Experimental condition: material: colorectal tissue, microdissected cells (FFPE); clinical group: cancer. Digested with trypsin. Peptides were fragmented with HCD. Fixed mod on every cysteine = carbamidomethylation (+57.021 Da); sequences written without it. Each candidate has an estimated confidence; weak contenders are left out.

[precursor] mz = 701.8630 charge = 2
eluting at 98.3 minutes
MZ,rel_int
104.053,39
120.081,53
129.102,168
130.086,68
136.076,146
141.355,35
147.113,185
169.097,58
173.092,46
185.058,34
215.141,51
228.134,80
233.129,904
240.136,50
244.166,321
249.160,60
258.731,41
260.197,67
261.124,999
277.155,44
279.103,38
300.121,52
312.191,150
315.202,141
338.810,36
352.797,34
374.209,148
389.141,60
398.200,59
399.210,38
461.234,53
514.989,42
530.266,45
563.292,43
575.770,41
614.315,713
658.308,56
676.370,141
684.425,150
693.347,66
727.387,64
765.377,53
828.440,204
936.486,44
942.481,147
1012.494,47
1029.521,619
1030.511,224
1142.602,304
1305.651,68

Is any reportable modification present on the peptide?
No modifications to list.

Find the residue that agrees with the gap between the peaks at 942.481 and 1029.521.
The residue matching the gap of 87.040 is serine (S), residue mass 87.032.

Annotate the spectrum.
129.102 y1-H2O+, 130.086 y1-NH3+, 136.076 imm. Y, 147.113 y1+, 169.097 int AP, 215.141 int TL, 233.129 a2+, 244.166 y2+, 249.160 int YI-CO, 261.124 b2+, 277.155 int YI, 300.121 int PSD, 312.191 int TLP, 315.202 y3+, 374.209 b3+, 461.234 b4+, 563.292 y11-NH3++, 614.315 y6+, 693.347 precursor-NH3++, 727.387 y7+, 828.440 y8+, 942.481 y9+, 1012.494 y10-NH3+, 1029.521 y10+, 1142.602 y11+, 1305.651 y12+

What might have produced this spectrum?
PYISNTLPSDAPK
ID confidence: 99%

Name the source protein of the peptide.
Cordon-bleu protein-like 1 (COBLL1, Q53SF7), residues 279 to 291.

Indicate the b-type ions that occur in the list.
b2, b3 and b4.